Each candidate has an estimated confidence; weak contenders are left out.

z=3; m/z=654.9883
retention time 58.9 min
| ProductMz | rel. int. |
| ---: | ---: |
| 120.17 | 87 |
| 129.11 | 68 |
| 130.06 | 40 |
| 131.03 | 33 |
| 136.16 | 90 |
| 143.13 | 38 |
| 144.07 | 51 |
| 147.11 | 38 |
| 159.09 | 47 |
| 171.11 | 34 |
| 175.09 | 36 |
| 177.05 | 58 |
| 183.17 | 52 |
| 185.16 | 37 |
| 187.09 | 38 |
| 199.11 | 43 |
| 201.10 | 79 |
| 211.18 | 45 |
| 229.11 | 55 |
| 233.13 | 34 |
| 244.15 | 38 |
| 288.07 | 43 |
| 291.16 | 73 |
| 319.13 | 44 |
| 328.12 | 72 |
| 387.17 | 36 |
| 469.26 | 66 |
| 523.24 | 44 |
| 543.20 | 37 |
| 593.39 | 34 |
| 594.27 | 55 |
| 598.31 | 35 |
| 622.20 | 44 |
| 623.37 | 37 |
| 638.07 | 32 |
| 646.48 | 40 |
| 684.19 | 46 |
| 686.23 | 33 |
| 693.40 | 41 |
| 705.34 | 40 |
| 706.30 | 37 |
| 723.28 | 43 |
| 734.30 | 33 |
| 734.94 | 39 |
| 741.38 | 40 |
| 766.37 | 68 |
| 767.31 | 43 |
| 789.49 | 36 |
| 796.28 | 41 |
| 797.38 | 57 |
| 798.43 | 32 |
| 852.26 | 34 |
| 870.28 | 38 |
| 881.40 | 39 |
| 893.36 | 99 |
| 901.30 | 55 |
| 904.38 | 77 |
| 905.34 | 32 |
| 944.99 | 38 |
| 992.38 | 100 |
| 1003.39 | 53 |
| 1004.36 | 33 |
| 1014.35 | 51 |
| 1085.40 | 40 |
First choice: [Carbamidomethyl]-NRNNQC[Carbamidomethyl]GIATQASYPLV
Reliability: outside chance
Precursor neutral mass: 1961.943 Da
Peak assignments: 684.19 b5 | 901.30 b7 | 1014.35 b8 | 1085.40 b9 | 543.20 b9²⁺ | 693.40 b12²⁺ | 144.07 a1 | 328.12 y3 or b2

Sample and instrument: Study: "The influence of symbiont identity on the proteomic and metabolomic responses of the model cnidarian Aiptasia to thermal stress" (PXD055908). Organism: Exaiptasia diaphana. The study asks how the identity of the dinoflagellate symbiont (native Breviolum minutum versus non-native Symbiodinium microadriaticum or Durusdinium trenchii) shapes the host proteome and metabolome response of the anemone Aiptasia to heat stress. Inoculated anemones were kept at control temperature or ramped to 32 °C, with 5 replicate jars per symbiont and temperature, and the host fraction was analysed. Host fraction separated from symbionts by centrifugation, freeze-dried; proteins from metabolite-extraction pellet by filter-aided prep (SDC, reduction, alkylation, trypsin), C18 desalting; nanoLC C18 gradient, Orbitrap Fusion Lumos DDA top-20 HCD, ion-trap MS2. Recorded for this sample: material: host tissue fraction (symbionts removed). The peptides come from proteins digested with trypsin. MS2 spectra: HCD, acquired on Orbitrap Fusion Lumos. Expect fragment mass errors of up to 0.5 m/z.